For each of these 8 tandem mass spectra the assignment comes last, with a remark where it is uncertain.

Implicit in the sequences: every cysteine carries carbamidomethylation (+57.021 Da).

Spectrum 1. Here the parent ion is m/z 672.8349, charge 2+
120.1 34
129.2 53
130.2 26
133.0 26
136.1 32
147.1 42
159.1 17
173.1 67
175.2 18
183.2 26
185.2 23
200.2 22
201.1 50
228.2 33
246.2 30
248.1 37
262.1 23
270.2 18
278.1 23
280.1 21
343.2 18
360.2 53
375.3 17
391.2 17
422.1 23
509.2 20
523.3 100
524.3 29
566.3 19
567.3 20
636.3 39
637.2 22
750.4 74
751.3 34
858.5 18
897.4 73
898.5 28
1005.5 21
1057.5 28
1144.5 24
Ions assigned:
| m/z | ion |
|---|---|
| 147.1 | y1 +K |
| 246.2 | y2 +V |
| 360.2 | y3 +N |
| 523.3 | y4 +Y |
| 636.3 | y5 +I |
| 750.4 | y6 +N |
| 897.4 | y7 +F |
| 1057.5 | y8 +C |
| 1144.5 | y9 +S |
| 201.1 | b2 +IS |
| 129.2 | y1-H2O |
| 228.2 | y2-H2O |
| 343.2 | y3-NH3 |
| 183.2 | b2-H2O |
| 270.2 | b3-H2O |
| 173.1 | a2 |
| 120.1 | F immonium |
| 136.1 | Y immonium |
| 524.3 | y4 M+1 |
| 751.3 | y6 M+1 |
| 898.5 | y7 M+1 |
Putative peptide: ISSCFNIYNVK
How sure: very high
Other possibilities: nothing close

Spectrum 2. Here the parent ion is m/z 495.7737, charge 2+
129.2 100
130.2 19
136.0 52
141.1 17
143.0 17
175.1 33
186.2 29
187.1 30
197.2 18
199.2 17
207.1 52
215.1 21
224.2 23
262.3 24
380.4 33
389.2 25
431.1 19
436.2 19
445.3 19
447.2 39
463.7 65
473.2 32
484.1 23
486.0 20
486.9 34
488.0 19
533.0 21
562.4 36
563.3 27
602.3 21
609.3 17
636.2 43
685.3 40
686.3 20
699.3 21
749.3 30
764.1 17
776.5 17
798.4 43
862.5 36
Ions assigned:
| m/z | ion |
|---|---|
| 175.1 | y1 +R |
| 473.2 | y4 +INA |
| 602.3 | y5 +E |
| 749.3 | y6 +M(+15.99) |
| 862.5 | y7 +I |
| 389.2 | b3 +KIM(+15.99) |
| 224.2 | b2-H2O |
| 798.4 | b7-H2O |
| 486.9 | precursor-H2O(2+) |
Putative peptide: KIM(+15.99)EINAR
How sure: very high
Other possibilities: nothing close

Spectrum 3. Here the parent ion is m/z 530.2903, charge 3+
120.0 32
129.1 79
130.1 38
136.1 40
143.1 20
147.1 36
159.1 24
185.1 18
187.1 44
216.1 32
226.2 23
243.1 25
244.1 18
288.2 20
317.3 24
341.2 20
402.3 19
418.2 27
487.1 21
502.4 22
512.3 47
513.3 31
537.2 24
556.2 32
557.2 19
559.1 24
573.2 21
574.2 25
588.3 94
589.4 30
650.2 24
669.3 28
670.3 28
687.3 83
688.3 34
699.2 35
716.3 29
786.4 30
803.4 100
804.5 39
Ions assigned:
| m/z | ion |
|---|---|
| 147.1 | y1 +K |
| 317.3 | y3 +GI |
| 159.1 | y3(2+) |
| 418.2 | y4 +T |
| 588.3 | y6 +GL |
| 716.3 | y7 +Q |
| 803.4 | y8 +S |
| 402.3 | y8(2+) |
| 243.1 | b2 +KN |
| 187.1 | b3(2+) +E |
| 487.1 | b4 +N(+0.98) |
| 574.2 | b5 +S |
| 687.3 | b6 +L |
| 786.4 | b7 +V |
| 129.1 | y1-H2O |
| 226.2 | b2-NH3 |
| 556.2 | b5-H2O |
| 669.3 | b6-H2O |
| 589.4 | y6 M+1 |
| 688.3 | b6 M+1 |
| 804.5 | y8 M+1 |
Putative peptide: KNEN(+0.98)SLVSQGLTGIK
How sure: low
Other possibilities: KN(+0.98)ENSLVSQGLTGIK - low
The doubt is over which residue is modified.

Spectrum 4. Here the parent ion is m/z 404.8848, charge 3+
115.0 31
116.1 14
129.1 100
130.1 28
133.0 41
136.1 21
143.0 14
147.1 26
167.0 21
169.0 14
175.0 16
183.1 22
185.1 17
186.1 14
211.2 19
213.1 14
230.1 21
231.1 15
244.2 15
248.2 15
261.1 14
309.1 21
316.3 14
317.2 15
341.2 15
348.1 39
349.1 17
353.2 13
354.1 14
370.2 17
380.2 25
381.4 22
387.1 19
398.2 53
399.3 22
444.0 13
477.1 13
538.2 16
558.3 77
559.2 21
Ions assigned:
| m/z | ion |
|---|---|
| 147.1 | y1 +K |
| 261.1 | y2 +N |
| 348.1 | y3 +S |
| 558.3 | y5 +PL |
| 230.1 | b2 +KT |
| 398.2 | b4 +PA |
| 248.2 | b5(2+) +P |
| 129.1 | y1-H2O |
| 213.1 | b2-NH3 |
| 309.1 | b3-H2O |
| 370.2 | a4 |
| 559.2 | y5 M+1 |
Putative peptide: KTPAPCPLSNK
How sure: very high
Other possibilities: nothing close

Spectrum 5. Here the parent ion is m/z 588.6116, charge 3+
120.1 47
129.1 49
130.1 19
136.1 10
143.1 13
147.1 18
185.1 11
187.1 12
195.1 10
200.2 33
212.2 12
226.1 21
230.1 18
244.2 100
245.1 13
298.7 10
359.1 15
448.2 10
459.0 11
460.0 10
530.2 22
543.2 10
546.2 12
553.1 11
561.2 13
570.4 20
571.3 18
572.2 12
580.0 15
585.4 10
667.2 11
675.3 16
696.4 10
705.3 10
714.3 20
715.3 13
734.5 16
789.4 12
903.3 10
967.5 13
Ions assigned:
| m/z | ion |
|---|---|
| 147.1 | y1 +K |
| 244.2 | y2 +P |
| 359.1 | y3 +D |
| 561.2 | y5 +TT |
| 675.3 | y6 +N |
| 789.4 | y7 +N |
| 903.3 | y8 +N |
| 585.4 | b5 |
| 714.3 | b6 +E |
| 129.1 | y1-H2O |
| 226.1 | y2-H2O |
| 543.2 | y5-H2O |
| 120.1 | F immonium |
Putative peptide: N(+0.98)LKNNEFNNNTTDPK
How sure: low
Other possibilities: NLKNN(+0.98)EFNNNTTDPK - very low; NLKN(+0.98)NEFNNNTTDPK - very low
The doubt is over which residue is modified.

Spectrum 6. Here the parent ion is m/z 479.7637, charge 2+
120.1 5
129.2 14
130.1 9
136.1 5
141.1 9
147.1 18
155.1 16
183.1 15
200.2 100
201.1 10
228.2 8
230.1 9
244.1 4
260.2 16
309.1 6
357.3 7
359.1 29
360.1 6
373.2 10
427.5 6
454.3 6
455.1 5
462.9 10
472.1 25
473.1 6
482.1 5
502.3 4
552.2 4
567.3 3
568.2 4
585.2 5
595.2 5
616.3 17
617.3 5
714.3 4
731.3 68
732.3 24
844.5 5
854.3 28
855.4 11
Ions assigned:
| m/z | ion |
|---|---|
| 147.1 | y1 +K |
| 260.2 | y2 +I |
| 373.2 | y3 +L |
| 502.3 | y4 +Q(+0.98) |
| 616.3 | y5 +N |
| 731.3 | y6 +N(+0.98) |
| 844.5 | y7 +I |
| 228.2 | b2 +NI |
| 129.2 | y1-H2O |
| 714.3 | y6-NH3 |
| 568.2 | b5-H2O |
| 200.2 | a2 |
| 617.3 | y5 M+1 |
| 732.3 | y6 M+1 |
Putative peptide: NIN(+0.98)NQ(+0.98)LIK
How sure: low
Other possibilities: NINN(+0.98)Q(+0.98)LIK - very low; NIN(+0.98)N(+0.98)QLIK - very low
The doubt is over which residue is modified.

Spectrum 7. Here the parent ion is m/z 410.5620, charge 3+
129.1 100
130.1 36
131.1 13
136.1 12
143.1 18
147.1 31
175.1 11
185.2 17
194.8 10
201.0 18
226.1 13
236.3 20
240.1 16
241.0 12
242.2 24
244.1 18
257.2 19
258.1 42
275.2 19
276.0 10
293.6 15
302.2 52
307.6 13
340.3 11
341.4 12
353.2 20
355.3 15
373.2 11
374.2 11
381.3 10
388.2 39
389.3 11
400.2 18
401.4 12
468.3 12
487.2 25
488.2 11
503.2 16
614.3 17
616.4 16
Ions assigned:
| m/z | ion |
|---|---|
| 147.1 | y1 +K |
| 374.2 | y3 +NL |
| 503.2 | y4 +E |
| 616.4 | y5 +L |
| 487.2 | y8(2+) +IN(+0.98)K |
| 258.1 | b2 +QE |
| 614.3 | b5 +IN(+0.98)K |
| 307.6 | b5(2+) |
| 129.1 | y1-H2O |
| 242.2 | y2-H2O |
| 240.1 | b2-H2O |
| 353.2 | b3-H2O |
Putative peptide: QEIN(+0.98)KLENLK
How sure: very high
Other possibilities: nothing close

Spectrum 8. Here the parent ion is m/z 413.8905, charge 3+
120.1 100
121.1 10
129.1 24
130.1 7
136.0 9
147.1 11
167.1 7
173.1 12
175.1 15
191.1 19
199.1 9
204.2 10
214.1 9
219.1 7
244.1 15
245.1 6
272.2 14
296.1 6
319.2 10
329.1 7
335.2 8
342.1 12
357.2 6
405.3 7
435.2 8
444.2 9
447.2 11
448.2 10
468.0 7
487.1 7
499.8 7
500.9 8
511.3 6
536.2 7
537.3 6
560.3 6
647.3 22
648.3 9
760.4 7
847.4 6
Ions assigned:
| m/z | ion |
|---|---|
| 147.1 | y1 +K |
| 204.2 | y2 +G |
| 319.2 | y3 +N(+0.98) |
| 447.2 | y4 +K |
| 560.3 | y5 +L |
| 647.3 | y6 +S |
| 760.4 | y7 +I |
| 847.4 | y8 +S |
| 468.0 | y9(2+) +S |
| 511.3 | y10(2+) +S |
| 219.1 | b2 +FA |
| 129.1 | y1-H2O |
| 191.1 | a2 |
| 120.1 | F immonium |
| 648.3 | y6 M+1 |
Putative peptide: FASSSISLKN(+0.98)GK
How sure: very high
Other possibilities: nothing close

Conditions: Biological source: Plasmodium berghei anka. Fragment masses are of low resolution, good to about 0.5 m/z.